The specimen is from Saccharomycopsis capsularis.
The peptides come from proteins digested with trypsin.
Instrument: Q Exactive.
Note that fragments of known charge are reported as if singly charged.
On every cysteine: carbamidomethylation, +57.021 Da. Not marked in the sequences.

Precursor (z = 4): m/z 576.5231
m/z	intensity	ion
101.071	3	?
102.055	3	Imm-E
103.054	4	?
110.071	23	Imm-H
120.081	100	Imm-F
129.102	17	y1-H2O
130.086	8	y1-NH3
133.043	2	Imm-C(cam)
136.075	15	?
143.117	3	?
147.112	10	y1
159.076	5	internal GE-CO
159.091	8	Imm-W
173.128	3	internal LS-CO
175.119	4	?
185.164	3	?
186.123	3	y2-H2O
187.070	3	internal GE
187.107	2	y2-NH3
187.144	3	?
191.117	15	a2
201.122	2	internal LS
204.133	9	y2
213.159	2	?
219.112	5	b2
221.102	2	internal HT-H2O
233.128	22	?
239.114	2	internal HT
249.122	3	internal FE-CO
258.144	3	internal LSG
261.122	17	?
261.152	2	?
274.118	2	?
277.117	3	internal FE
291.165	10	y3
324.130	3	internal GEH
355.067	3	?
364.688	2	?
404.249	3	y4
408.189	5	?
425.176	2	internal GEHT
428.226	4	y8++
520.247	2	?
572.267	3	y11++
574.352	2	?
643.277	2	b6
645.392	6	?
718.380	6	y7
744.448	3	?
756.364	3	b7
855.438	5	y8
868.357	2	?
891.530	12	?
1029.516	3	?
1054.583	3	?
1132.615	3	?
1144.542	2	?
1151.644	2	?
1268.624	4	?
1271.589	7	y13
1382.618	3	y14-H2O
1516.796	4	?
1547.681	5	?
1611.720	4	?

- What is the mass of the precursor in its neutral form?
  It comes to 2302.063 Da, via (m/z − 1.00728) × 4.

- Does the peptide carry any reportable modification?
  None to report.

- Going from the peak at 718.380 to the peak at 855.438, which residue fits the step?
  The gap comes to 137.058. The residue that fits is histidine (H), residue mass 137.059.

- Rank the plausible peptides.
  1. FAGEHTIFEGAGCAHGAWLSGK, probability 99%

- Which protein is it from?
  Polyamine oxidase (DASC09_052920, A0AAV5QTQ7, Saccharomycopsis crataegensis), residues 499 to 520.

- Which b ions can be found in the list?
  b2, b6 and b7.